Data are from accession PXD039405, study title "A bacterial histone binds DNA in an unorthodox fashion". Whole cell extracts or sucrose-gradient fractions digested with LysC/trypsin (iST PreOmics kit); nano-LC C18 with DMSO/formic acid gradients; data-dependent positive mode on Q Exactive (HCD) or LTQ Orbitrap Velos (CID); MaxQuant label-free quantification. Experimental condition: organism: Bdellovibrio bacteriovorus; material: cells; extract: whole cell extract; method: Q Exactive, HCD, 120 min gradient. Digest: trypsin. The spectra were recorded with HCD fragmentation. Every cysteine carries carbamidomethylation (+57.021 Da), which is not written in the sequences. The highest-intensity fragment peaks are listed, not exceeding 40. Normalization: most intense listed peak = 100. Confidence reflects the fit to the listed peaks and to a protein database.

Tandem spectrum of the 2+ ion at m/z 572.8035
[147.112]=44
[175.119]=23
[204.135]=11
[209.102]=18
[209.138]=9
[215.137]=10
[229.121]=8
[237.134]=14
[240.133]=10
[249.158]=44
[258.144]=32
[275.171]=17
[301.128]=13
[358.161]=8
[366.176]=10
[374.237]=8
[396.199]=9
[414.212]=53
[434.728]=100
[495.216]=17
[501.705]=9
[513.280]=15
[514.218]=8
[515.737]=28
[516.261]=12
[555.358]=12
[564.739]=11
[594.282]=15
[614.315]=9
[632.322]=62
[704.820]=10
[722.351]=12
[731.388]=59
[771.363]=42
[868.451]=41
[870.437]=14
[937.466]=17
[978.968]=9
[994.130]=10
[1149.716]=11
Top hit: LYHVEEVQK
Estimated confidence: 99%
Modified residues: none | Mass error: +0.0 ppm | Backbone bonds with an ion: 7 of 8 | Source protein: Transcriptional regulator, MerR family (merR, Q6MPC6) | Organism: Bdellovibrio bacteriovorus
Explained peaks: 147.112: y1, 209.138: int(HV-CO), 237.134: int(HV), 249.158: a2, 258.144: y2-NH3, 275.171: y2, 301.128: int(YH), 358.161: int(VEE), 366.176: int(HVE), 374.237: y3, 396.199: b3-H2O, 414.212: b3, 434.728: y7^2, 495.216: int(HVEE), 513.280: b4, 516.261: y8^2, 614.315: y5-H2O, 632.322: y5, 731.388: y6, 771.363: b6, 868.451: y7, 870.437: b7